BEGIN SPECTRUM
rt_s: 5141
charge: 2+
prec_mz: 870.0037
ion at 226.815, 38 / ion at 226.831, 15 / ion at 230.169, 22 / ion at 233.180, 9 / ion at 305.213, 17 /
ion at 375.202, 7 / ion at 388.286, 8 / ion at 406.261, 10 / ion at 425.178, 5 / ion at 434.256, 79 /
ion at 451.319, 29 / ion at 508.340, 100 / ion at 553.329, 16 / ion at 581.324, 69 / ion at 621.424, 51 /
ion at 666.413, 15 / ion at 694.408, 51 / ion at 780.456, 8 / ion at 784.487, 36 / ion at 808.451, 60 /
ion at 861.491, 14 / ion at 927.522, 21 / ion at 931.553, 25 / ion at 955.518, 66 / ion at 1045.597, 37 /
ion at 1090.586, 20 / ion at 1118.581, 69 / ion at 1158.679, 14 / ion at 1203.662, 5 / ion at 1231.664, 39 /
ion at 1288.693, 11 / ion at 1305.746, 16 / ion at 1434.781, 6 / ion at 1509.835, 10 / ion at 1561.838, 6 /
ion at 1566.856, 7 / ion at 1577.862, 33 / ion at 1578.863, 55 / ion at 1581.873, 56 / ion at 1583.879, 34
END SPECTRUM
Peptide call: (+304.21)-EFINFYIGK(+304.21)
Certainty: near certain
Modified residues: a TMTpro tag on the N-terminus and a TMTpro tag on K9 | Molecular formula: C72[13C]14H129N13[15N]4O20 | Theoretical neutral mass: 1737.9951 Da | Error: -1.3 ppm | Intensity explained: 74% | Backbone bonds with an ion: 8 of 8 | Observed mass: 1737.993 Da
Ions assigned: 451.319 = y1, 508.340 = y2, 621.424 = y3, 784.487 = y4, 931.553 = y5, 1045.597 = y6, 1158.679 = y7, 1305.746 = y8, 434.256 = b1, 581.324 = b2, 694.408 = b3, 808.451 = b4, 955.518 = b5, 1118.581 = b6, 1231.664 = b7, 1288.693 = b8, 406.261 = a1, 553.329 = a2, 666.413 = a3, 780.456 = a4, 927.522 = a5, 1090.586 = a6, 861.491 = prec-NH3++, 375.202 = int FIN, 425.178 = int NFY, 305.213 = whole tag

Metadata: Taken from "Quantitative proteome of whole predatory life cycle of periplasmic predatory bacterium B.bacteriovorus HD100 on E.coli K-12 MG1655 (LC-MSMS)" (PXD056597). Sample species: Bdellovibrio bacteriovorus HD100. The sample: strain: HD100 and K-12 MG1655; material: cell pellet; genotype: wild type; medium: Ca/HEPES buffer. Digest: trypsin. The data come from Orbitrap Fusion Lumos.